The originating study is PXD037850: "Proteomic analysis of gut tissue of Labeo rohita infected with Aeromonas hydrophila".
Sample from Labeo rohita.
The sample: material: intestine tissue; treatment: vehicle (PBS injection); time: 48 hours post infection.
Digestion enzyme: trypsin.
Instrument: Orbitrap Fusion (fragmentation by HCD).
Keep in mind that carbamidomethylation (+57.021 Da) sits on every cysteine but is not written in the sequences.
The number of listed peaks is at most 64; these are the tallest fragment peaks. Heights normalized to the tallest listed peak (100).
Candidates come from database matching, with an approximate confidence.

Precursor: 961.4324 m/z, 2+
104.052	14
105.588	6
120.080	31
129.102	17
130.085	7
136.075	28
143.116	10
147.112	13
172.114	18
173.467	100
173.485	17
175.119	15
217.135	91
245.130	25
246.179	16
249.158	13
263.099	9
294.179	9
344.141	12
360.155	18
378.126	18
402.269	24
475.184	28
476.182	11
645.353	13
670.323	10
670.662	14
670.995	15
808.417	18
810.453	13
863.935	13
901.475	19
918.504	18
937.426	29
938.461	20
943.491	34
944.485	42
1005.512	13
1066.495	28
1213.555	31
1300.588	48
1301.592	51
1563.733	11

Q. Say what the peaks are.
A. imm. M 104.052, imm. F 120.080, y1-H2O 129.102, y1-NH3 130.085, imm. Y 136.075, y1 147.112, a2 217.135, b2 245.130, y2 246.179, internal-DF 263.099, internal-LDD 344.141, b3 360.155, internal-DDF 378.126, y4 402.269, b4 475.184, y6 645.353, y7 808.417, y9 1066.495, y10 1213.555, y11 1300.588, y11 13C 1301.592

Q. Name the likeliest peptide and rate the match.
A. MLDDFSFEEYNEGVVK (confidence 0.99)

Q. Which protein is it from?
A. Collagen alpha-6(VI) chain (H4Q32_017381, A0ABQ8LZM1), residues 1364 to 1379.